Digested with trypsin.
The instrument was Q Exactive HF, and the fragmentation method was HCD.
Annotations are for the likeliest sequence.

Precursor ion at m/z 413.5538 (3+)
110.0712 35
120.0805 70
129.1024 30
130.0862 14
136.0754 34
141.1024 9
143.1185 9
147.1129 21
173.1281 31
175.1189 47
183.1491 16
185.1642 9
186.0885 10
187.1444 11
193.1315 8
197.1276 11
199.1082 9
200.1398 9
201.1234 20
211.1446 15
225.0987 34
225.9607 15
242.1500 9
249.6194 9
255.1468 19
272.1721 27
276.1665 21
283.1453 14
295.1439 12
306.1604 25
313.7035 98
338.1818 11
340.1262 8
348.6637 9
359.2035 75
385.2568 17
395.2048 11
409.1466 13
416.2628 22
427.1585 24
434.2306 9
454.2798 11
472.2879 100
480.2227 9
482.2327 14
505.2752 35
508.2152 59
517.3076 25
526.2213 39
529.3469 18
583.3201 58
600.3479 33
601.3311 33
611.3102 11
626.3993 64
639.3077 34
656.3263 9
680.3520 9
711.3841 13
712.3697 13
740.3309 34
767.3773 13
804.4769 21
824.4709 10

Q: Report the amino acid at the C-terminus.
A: Arginine [R].

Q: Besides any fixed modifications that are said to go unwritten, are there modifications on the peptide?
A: Modifications to report: none.

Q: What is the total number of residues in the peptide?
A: Residues: 11.

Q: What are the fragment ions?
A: 110.07 = imm(H), 175.12 = y1, 255.15 = y2-NH3, 272.17 = y2, 340.13 = b3, 359.20 = y3, 409.15 = b4-H2O, 427.16 = b4, 454.28 = y4-H2O, 472.29 = y4, 508.22 = b5-H2O, 526.22 = b5, 583.32 = y5-NH3, 600.35 = y5, 639.31 = b6, 767.38 = b7

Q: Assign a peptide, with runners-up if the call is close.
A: DSHSVLQLSPR (confidence 0.99)

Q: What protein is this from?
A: UDP-glucose ceramide glucosyltransferase-like 1 (UGGT2, A0A2U9CBK9), residues 940 to 950 (not unique: other genes encoding it, 1).

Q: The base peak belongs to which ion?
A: Peak m/z 472.2879 -> y4: the last 4 residues (LSPR), charge 1+.

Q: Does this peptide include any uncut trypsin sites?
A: None present.

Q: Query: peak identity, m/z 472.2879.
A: m/z 472.2879, ion y4, the last 4 residues (LSPR), charge 1+.